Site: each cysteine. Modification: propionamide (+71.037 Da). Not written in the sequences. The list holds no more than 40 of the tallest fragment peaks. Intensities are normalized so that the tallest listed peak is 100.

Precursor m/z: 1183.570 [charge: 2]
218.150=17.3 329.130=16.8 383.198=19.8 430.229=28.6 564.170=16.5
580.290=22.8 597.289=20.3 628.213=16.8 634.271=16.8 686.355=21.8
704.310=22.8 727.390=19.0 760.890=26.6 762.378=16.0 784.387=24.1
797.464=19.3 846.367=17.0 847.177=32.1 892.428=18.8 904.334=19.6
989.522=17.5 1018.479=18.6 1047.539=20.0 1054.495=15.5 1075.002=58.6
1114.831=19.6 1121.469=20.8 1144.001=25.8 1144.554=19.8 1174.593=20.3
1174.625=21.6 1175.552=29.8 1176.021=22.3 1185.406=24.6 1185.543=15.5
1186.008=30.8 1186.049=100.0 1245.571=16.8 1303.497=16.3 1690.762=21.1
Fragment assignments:
218.150  y2 +AK
430.229  y4 +PD
760.890  y14^2
846.367  b7
1075.002  b19^2
Sequence: ICDQISDAVLDAHLQQDPDAK (confidence 0.60)

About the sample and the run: The sample was sourced from Homo sapiens. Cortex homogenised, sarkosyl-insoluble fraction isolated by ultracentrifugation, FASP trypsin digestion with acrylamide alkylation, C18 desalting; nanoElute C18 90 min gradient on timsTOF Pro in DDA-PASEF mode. Conditions of this sample: material: cerebral cortex; clinical group: chronic traumatic encephalopathy; extract: sarkosyl-insoluble fraction. The digest was prepared with trypsin. MS instrument: timsTOF Pro.